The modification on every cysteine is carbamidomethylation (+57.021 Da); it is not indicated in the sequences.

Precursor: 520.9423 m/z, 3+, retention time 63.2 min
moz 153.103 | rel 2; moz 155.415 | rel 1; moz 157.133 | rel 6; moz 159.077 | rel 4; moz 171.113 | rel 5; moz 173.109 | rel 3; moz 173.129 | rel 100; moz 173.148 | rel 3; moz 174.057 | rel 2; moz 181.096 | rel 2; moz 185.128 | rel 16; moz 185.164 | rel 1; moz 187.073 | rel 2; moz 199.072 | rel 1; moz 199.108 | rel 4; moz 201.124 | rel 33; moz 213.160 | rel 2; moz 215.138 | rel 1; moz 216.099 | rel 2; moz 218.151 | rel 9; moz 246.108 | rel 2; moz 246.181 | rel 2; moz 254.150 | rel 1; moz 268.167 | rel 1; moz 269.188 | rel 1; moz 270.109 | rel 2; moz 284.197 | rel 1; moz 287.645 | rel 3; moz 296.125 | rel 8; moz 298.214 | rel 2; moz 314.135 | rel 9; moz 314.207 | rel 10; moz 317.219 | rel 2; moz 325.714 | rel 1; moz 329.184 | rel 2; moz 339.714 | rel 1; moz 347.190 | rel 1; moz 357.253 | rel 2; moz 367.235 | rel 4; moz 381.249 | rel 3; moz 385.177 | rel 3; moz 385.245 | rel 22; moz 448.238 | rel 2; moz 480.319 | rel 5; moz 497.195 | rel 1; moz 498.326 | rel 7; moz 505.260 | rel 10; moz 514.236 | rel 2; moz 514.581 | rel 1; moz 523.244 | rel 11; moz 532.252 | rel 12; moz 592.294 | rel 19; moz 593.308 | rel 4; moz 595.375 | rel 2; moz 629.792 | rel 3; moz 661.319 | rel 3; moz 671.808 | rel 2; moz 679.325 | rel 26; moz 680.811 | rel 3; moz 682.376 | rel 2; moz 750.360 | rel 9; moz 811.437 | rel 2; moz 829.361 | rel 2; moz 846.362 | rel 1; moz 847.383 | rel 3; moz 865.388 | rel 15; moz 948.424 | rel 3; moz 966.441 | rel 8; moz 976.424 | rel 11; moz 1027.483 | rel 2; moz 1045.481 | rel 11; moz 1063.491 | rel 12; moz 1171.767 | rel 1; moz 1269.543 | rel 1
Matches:
1) TVIAIPTDASSGTEAK (0.99)
Modified residues: none | Chemical formula: C66H113N17O26 | Theoretical neutral mass: 1559.8043 Da | Mass error: +0.5 ppm | Explained intensity: 84% | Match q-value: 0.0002 | Observed mass: 1559.805 Da | Order taken from the database: T1-V2, A15-K16
Annotated peaks: 173.129 is a2, 201.124 is b2, 679.325 is y7, 385.245 is b4, 592.294 is y6, 185.128 is int(IA), 865.388 is y9, 532.252 is y11 2+, 1063.491 is y11, 1045.481 is y11-H2O, 523.244 is y11-H2O 2+, 314.207 is b3, 505.260 is y5, 750.360 is y8, 314.135 is int(PTD), 218.151 is y2, 966.441 is y10, 296.125 is int(PTD-H2O), 498.326 is b5, 157.133 is int(IA-CO), 480.319 is b5-H2O, 171.113 is int(PT-CO), 159.077 is int(AS), 367.235 is b4-H2O, 199.108 is int(PT), 948.424 is y10-H2O, 847.383 is y9-H2O, 661.319 is y7-H2O, 287.645 is y6-H2O 2+, 329.184 is y3-H2O, 213.160 is int(VI), 448.238 is y4, 181.096 is int(PT-H2O), 187.073 is int(DA), 298.214 is int(IAI), 246.108 is int(ASS), 595.375 is b6, 185.164 is int(VI-CO), 347.190 is y3, 284.197 is int(VIA)

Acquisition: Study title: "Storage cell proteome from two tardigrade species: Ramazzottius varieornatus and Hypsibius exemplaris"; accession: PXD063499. The study's record names Ramazzottius varieornatus and Hypsibius exemplaris. Storage cells from 100 starved adults per replicate isolated in HBSS, filtered (35 µm), processed with iST kit (lysis, trypsin digestion); nanoLC C18 120 min gradient, Orbitrap Exploris 480 with FAIMS (CV -45/-60), DDA HCD. Experimental condition: material: storage cells; treatment: starved 48 h. The protease used was trypsin. Instrument = Orbitrap Exploris 480; fragmentation = HCD.